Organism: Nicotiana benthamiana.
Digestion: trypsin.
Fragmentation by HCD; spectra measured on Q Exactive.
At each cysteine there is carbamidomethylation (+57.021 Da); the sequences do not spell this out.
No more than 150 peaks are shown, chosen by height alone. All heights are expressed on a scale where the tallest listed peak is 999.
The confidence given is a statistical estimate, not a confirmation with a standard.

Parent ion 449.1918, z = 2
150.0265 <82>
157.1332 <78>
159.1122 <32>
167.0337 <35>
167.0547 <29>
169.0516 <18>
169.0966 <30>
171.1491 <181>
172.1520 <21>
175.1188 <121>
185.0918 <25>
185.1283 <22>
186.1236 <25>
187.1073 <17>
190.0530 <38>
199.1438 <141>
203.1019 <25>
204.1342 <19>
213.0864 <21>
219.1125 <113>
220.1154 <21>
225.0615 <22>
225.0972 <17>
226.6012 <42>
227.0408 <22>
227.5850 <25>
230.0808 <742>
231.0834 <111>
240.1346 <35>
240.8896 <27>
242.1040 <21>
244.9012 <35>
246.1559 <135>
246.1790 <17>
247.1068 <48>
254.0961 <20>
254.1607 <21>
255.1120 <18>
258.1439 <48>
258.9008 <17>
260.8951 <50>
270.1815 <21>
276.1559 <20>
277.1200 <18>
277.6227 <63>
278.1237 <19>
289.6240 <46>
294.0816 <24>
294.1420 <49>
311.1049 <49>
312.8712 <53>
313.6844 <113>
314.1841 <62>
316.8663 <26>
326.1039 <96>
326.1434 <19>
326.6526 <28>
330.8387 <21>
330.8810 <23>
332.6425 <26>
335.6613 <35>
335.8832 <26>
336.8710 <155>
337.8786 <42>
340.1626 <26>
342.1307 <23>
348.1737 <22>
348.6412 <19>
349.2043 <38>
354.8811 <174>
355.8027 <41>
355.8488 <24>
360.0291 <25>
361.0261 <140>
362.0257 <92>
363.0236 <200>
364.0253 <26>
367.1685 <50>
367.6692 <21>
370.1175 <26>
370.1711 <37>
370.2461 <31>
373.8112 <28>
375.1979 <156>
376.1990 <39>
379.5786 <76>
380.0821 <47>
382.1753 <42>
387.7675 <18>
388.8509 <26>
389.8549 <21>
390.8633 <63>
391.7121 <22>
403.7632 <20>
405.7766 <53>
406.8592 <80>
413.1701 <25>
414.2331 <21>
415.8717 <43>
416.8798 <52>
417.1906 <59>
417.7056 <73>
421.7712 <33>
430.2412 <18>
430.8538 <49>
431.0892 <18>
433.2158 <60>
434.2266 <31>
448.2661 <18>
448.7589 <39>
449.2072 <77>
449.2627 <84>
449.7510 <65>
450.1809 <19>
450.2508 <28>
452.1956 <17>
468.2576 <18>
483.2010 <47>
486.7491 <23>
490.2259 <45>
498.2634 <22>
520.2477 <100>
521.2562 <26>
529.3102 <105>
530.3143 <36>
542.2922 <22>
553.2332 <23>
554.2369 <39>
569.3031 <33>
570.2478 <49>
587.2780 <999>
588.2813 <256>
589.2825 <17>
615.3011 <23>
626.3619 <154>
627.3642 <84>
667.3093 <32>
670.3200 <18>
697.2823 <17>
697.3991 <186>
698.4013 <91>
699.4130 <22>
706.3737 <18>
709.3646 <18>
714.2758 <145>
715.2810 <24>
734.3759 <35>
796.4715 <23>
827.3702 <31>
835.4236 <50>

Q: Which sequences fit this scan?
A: YM[+15.9949]PDEAR
Assignment confidence: confident

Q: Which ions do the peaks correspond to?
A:
175.1188: y1
246.1559: y2
247.1068: b2-64
294.1420: y5^2+
311.1049: b2
342.1307: int PDE
375.1979: y3
376.1990: y3 isotope
417.1906: prec-64^2+
490.2259: y4
570.2478: y5-17
587.2780: y5
588.2813: y5 isotope
589.2825: y5 2nd isotope

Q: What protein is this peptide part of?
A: Eukaryotic translation initiation factor 4C (LOC104236402, A0A1U7XQ36, Nicotiana sylvestris), residues 95 to 101; number of other genes with the same peptide: 3.

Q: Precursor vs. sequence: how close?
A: We calculate m/z 449.1922, so the error is -0.9 ppm.